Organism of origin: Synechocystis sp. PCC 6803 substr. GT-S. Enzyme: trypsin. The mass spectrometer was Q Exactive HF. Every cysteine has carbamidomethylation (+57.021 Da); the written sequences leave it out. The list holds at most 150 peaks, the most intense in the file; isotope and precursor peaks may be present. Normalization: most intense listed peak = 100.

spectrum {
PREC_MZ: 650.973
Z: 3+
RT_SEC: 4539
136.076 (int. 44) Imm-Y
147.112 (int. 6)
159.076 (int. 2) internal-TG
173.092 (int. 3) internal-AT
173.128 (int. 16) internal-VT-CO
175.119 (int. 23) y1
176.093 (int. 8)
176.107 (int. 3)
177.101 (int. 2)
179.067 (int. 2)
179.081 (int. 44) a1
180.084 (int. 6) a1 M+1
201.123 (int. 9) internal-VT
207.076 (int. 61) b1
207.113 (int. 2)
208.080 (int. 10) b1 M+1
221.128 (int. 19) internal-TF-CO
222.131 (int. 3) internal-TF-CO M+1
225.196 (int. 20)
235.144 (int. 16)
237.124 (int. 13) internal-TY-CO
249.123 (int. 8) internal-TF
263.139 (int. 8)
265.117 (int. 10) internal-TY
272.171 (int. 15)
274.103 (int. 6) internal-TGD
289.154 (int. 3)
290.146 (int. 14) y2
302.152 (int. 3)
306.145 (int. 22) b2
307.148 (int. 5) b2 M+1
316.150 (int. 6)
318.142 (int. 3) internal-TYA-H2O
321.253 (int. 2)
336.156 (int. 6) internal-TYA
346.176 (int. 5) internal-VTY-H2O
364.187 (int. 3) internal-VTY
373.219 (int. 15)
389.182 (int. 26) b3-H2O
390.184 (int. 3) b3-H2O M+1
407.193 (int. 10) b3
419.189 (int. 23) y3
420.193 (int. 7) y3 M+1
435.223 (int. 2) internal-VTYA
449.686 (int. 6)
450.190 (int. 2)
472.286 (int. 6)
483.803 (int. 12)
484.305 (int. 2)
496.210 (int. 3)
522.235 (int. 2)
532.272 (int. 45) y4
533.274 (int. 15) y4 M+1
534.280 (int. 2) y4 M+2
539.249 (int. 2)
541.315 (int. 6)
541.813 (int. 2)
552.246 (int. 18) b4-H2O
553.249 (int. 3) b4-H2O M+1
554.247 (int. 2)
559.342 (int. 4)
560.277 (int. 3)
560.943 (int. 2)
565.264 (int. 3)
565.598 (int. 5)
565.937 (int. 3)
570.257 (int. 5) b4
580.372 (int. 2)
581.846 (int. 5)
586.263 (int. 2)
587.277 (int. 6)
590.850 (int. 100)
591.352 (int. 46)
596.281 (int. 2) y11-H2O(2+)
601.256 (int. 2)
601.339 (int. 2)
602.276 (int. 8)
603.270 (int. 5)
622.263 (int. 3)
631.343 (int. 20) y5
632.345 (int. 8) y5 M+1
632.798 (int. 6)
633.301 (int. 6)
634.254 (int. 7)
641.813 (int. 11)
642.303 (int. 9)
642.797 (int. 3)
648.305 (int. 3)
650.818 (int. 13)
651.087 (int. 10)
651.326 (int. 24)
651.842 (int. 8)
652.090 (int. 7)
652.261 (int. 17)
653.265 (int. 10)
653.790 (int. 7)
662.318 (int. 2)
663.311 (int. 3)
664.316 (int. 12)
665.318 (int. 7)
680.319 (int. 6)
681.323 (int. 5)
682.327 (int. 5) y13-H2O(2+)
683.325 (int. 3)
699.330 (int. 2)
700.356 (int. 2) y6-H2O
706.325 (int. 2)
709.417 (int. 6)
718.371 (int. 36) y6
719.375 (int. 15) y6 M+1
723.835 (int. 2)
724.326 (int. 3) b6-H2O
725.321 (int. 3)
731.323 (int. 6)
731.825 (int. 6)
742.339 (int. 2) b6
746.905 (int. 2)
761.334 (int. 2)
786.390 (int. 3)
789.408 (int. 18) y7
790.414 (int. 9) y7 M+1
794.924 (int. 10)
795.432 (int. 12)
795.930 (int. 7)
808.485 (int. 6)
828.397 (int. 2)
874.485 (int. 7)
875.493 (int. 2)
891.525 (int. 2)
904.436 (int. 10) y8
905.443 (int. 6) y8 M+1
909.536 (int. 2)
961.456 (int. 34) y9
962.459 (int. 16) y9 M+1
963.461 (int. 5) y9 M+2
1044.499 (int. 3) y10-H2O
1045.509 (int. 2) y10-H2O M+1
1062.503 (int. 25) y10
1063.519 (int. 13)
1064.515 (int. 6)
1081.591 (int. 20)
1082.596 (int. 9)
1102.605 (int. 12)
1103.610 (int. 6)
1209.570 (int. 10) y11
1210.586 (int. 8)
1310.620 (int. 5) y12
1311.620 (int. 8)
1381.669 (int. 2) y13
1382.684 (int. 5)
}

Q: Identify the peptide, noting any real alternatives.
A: [Carbamyl]-YVTYATFTGDASVLEDR
Match confidence: high
Lower-ranked matches: n/a

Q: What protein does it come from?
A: C-phycocyanin beta subunit (cpcB, Q54714), residues 92 to 108.

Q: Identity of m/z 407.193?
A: m/z 407.193 is labelled b3, which refers to the first 3 residues (YVT), charge 1+.

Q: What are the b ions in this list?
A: b1, b2, b3, b4 and b6.

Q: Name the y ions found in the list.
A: y1, y2, y3, y4, y5, y6, y7, y8, y9, y10, y11, y12 and y13.